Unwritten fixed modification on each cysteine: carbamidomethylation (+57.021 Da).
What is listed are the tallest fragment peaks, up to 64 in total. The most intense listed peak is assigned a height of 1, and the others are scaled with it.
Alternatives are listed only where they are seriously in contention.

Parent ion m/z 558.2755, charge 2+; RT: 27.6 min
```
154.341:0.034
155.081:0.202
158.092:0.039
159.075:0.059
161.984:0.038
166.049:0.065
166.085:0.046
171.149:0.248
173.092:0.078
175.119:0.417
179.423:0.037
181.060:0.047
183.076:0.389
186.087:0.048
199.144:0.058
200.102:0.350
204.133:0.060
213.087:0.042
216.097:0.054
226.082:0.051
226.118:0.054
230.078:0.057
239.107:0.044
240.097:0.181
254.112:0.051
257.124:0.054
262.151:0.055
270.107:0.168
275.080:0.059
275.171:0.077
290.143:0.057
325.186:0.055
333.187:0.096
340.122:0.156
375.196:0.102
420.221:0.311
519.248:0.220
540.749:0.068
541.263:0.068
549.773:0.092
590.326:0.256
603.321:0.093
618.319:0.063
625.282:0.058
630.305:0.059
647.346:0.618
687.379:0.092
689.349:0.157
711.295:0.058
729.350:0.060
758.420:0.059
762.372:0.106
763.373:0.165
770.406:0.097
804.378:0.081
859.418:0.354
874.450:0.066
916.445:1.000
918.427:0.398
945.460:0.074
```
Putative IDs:
* AQGPDGGLSASR, near certain
Chemical formula: C44H74N16O18; Explained intensity: 58%; Bonds covered: 9 of 11; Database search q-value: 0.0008; Precursor neutral mass: 1114.536 Da
Ion assignments: y1 175.119; y2 262.151; y3 333.187; y4 420.221; y6 590.326; y7 647.346; y8 762.372; y9 859.418; y10 916.445; b2 200.102; b3 257.124; y1-NH3 158.092; b2-NH3 183.076; b3-NH3 240.097; internal GP 155.081; internal SA 159.075; internal QG 186.087; internal PD 213.087; internal DGG 230.078; internal GPD 270.107

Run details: The peptides come from proteins digested with trypsin. Data were collected on Q Exactive.